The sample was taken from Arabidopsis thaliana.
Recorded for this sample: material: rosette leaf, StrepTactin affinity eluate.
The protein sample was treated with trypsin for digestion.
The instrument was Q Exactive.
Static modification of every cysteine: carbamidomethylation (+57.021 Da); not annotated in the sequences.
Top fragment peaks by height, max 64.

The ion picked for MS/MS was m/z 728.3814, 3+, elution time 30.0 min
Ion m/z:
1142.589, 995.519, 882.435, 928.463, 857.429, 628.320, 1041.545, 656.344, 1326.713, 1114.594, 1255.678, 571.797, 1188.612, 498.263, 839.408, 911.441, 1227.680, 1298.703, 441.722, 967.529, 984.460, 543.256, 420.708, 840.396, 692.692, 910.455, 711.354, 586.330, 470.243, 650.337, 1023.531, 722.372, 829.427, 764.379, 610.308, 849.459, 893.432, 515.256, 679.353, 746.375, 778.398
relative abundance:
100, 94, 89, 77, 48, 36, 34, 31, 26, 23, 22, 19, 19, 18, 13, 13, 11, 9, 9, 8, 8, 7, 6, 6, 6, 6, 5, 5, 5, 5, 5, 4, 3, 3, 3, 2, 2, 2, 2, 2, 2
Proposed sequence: RQEELPELFLAQTGTGTHR
Match probability: 0.99
Next best: n/a
PTMs: none
Monoisotopic mass: 2182.1131 Da
Precursor mass error: +4.3 ppm
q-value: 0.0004
Precursor neutral mass: 2182.122 Da
Stretches of unproven order: R1-E4, P6-E7, Q12-T13, G14-T15, G16-R19
Fragment annotation: y4 = 470.243; y6 +GT = 628.320; y8 +QT = 857.429; y9 +A = 928.463; y10 +L = 1041.545; y11 +F = 1188.612; b4 = 543.256; b5 +L = 656.344; b7 +PE = 882.435; b7^2+ = 441.722; b8 +L = 995.519; b8^2+ = 498.263; b9 +F = 1142.589; b9^2+ = 571.797; b10 +L = 1255.678; b11 +A = 1326.713; y6-H2O = 610.308; y7-H2O = 711.354; y8-H2O = 839.408; y8-NH3 = 840.396; y8-NH3^2+ = 420.708; y9-H2O = 910.455; y9-NH3 = 911.441; y10-H2O = 1023.531; a4 = 515.256; a8 = 967.529; a9 = 1114.594; a10 = 1227.680; precursor-H2O^3+ = 722.372